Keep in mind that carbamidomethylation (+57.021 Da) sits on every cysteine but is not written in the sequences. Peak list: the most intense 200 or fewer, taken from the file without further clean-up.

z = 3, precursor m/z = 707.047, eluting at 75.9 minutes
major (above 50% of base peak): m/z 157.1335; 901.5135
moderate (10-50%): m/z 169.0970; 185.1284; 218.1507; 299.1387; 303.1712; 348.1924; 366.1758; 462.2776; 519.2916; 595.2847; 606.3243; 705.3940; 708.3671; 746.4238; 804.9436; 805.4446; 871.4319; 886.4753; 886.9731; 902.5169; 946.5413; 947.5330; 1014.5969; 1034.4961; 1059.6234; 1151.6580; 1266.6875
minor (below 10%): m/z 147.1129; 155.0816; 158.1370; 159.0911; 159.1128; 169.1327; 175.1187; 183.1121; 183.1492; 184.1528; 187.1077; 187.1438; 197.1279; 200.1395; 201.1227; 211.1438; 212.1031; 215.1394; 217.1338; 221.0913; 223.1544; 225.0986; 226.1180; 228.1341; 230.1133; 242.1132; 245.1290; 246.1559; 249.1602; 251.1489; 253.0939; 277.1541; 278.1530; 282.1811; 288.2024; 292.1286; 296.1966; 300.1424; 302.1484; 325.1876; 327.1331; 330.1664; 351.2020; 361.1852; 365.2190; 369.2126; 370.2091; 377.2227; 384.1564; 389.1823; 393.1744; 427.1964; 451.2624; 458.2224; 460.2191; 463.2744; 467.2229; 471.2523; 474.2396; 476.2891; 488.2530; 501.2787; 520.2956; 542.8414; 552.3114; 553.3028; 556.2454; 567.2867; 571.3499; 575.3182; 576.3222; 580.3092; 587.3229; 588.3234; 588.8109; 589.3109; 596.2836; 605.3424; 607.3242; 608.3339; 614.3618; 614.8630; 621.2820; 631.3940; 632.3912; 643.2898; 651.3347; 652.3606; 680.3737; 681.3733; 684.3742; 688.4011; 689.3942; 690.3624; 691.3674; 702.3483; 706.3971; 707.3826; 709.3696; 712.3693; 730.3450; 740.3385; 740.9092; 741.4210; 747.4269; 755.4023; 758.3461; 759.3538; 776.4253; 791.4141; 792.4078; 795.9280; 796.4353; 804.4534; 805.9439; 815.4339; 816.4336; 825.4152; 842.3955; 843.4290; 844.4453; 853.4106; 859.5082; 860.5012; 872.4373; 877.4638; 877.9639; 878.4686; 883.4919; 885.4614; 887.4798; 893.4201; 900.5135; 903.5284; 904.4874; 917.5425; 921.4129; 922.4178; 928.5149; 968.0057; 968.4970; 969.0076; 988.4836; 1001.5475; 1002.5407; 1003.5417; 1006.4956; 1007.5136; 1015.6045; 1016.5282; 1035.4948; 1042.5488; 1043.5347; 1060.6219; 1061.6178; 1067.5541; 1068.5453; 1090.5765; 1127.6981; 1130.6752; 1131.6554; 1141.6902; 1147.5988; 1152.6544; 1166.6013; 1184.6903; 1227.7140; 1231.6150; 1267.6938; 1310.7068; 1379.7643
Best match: ALYYGATLDHLPVVSGPFAK, 99%
PTMs: none | Explained intensity: 60% | Cleavages seen: 18 of 19 | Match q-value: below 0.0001 | Source protein: Deltamethrin resistance protein prag01 domain-containing protein (DPMN_114057, A0A9D4KII3) | Precursor neutral mass: 2118.119 Da
Assigned peaks: y1 at 147.1129, GP internal at 155.0816, a2 at 157.1335, a2 M+1 at 158.1370, VS-28 internal at 159.1128, VS-18 internal at 169.0970, PV-28 internal at 169.1327, y3^2+ at 183.1121, LP-28 internal at 183.1492, LP-28 internal M+1 at 184.1528, b2 at 185.1284, VS internal at 187.1077, TL-28 internal at 187.1438, PV internal at 197.1279, y2-18 at 200.1395, y2-17 at 201.1227, LP internal at 211.1438, GAT-18 internal at 212.1031, TL internal at 215.1394, PF-28 internal at 217.1338, y2 at 218.1507, YG internal at 221.0913, HL-28 internal at 223.1544, DH-28 internal at 225.0986, GAT internal at 230.1133, SGP internal at 242.1132, PF internal at 245.1290, LY-28 internal at 249.1602, HL internal at 251.1489, DH internal at 253.0939, LY internal at 277.1541, YGA internal at 292.1286, PVV internal at 296.1966, YY-28 internal at 299.1387, YY-28 internal M+1 at 300.1424, GPF internal at 302.1484, YY internal at 327.1331, TLD internal at 330.1664, b3 at 348.1924, y3 at 365.2190, LDH internal at 366.1758, YYG internal at 384.1564, SGPF internal at 389.1823, YGAT internal at 393.1744, y9^2+ at 451.2624, y4 at 462.2776, TLDH internal at 467.2229, y5 at 519.2916, y5 M+1 at 520.2956, y6 at 606.3243, y6 M+1 at 607.3242, y7 at 705.3940, y7 M+1 at 706.3971, y14^2+ at 740.9092, y15^2+ at 776.4253, y16-18^2+ at 795.9280, y16-17^2+ at 796.4353, y8 at 804.4534, y16^2+ at 804.9436, y16^2+ M+1 at 805.4446, y16^2+ M+2 at 805.9439, y17-18^2+ at 877.4638, y17-18^2+ M+1 at 877.9639, y17-18^2+ M+2 at 878.4686, y17^2+ at 886.4753, y17^2+ M+1 at 886.9731, y17^2+ M+2 at 887.4798, y9 at 901.5135, y9 M+1 at 902.5169, y9 M+2 at 903.5284, y18^2+ at 968.0057, y10 at 1014.5969, y10 M+1 at 1015.6045, y11 at 1151.6580, y11 M+1 at 1152.6544, y12 at 1266.6875, y12 M+1 at 1267.6938, y13 at 1379.7643
Probably mixed in: LAPALSLGNVVVMK [z=2] - y2 at 278.1530, b3 at 282.1811, y3 at 377.2227, y4 at 476.2891, y7 at 746.4238, y8 at 859.5082, y9 at 946.5413, y10 at 1059.6234, y12 at 1227.7140

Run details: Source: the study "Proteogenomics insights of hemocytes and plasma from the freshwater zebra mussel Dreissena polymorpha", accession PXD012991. The origin of the sample is Dreissena polymorpha. Digestion of the proteins employed trypsin. Acquired on Q Exactive.